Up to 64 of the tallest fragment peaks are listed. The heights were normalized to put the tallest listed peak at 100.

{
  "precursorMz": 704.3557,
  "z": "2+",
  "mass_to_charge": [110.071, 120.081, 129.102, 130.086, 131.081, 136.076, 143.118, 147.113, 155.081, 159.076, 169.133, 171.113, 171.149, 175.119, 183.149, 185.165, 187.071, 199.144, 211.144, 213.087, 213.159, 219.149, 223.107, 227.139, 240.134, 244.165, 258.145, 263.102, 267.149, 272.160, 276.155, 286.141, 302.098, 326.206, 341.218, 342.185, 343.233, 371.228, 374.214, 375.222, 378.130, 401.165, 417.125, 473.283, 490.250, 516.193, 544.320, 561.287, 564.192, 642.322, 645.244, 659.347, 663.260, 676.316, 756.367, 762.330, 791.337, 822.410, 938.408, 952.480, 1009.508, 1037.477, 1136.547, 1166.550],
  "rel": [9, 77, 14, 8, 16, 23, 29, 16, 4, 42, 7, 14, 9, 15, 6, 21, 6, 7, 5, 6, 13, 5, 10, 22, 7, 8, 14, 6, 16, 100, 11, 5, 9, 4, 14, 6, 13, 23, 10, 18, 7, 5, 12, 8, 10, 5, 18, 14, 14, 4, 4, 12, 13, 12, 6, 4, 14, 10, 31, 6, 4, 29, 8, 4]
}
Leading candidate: SALVVFN[Deamidated]DADVEK
Reliability: 0.99
Other possibilities: none found
Monoisotopic mass: 1406.6929 Da | Bonds covered: 11 of 12 | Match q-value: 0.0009 | Residues whose order the peaks leave open: S1-A2
Explained peaks: 120.081 = Imm-F | 129.102 = y1-H2O+ | 130.086 = y1-NH3+ | 131.081 = a2+ | 147.113 = y1+ | 159.076 = b2+ | 171.149 = internal VV-CO | 185.165 = internal LV-CO | 187.071 = internal DA | 199.144 = internal VV | 213.159 = internal LV | 244.165 = a3+ | 258.145 = y2-H2O+ | 263.102 = internal FN[Deamidated] | 272.160 = b3+ | 276.155 = y2+ | 286.141 = internal ADV | 302.098 = internal N[Deamidated]DA | 343.233 = a4+ | 371.228 = b4+ | 375.222 = y3+ | 378.130 = internal FN[Deamidated]D | 401.165 = internal DADV | 417.125 = internal N[Deamidated]DAD | 490.250 = y4+ | 561.287 = y5+ | 676.316 = y6+ | 791.337 = y7+ | 938.408 = y8+ | 1037.477 = y9+ | 1136.547 = y10+

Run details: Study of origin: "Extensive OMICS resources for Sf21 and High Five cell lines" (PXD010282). Organisms in this study: Spodoptera frugiperda and Trichoplusia ni. Conditions of this sample: strain: Sf21; material: cells; extract: tryptic peptides, high pH reversed-phase prefractionated; method: MaxQuant Andromeda peak list, HCD FTMS. Enzyme used for proteolysis: trypsin. Fragment peaks have been charge-reduced to 1+ wherever their charge could be determined.